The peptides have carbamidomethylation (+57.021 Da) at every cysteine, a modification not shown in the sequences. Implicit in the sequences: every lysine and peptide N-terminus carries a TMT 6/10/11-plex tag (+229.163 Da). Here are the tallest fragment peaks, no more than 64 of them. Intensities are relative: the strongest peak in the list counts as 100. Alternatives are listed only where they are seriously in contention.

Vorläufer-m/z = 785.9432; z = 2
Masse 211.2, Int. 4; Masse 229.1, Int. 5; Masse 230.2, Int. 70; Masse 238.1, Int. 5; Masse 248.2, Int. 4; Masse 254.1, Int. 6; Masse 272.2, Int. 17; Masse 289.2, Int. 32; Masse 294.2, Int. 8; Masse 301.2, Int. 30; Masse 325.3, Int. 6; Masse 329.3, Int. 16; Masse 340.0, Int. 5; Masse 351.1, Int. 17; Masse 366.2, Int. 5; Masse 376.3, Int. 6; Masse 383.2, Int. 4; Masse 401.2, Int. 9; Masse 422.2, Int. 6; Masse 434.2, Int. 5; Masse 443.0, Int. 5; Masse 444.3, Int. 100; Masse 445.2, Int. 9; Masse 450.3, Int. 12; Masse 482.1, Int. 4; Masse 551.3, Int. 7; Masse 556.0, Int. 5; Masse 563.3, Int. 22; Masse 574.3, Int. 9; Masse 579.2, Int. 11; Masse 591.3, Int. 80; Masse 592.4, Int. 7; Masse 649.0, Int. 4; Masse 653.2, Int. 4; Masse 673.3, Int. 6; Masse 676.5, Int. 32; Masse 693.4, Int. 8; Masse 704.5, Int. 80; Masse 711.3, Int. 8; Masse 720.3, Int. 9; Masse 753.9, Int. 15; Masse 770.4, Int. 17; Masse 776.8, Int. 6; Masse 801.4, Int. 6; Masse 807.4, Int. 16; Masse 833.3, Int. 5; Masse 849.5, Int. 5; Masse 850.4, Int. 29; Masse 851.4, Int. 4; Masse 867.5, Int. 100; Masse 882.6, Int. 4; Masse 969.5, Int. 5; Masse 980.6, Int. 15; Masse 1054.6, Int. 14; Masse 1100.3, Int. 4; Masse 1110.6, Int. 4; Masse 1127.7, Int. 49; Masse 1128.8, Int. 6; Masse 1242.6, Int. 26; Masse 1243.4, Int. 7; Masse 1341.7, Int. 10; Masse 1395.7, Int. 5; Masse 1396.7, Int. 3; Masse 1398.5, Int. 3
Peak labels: 867.5 [y8], 444.3 [b2], 591.3 [b3], 704.5 [b4], 1127.7 [y10], 289.2 [y2], 676.5 [a4], 301.2 [a1], 850.4 [y8-NH3], 1242.6 [y11], 563.3 [a3], 272.2 [y2-NH3], 770.4 [y7], 329.3 [b1], 980.6 [y9], 1054.6 [b8], 401.2 [y3-NH3], 445.2 [b2 13C], 574.3 [y5], 1243.4 [y11 13C], 592.4 [b3 13C], 801.4 [b5], 1128.8 [y10 13C], 673.3 [y6], 849.5 [y8-H2O], 434.2 [y8^2], 1110.6 [y10-NH3], 851.4 [y8-NH3 13C]
Proposed peptide: VDFLPPVGVENR
Conf.: 0.99
Modified residues: only the fixed ones
Molecular formula: C69[13C]4H116N17[15N]O20
Precursor mass error: +0.0 ppm
Intensity explained: 71%
Bond coverage: 9 of 11
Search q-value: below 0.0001
Observed mass: 1569.872 Da
Residues the ladder does not order: V9-E10, N11-R12

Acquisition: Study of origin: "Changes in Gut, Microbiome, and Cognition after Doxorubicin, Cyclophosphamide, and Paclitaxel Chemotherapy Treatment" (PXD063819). Sample origin: Mus musculus. The peptides result from digestion with trypsin. The peptides were measured on Orbitrap Eclipse. Low-resolution MS/MS; allow 0.5 m/z on fragment masses.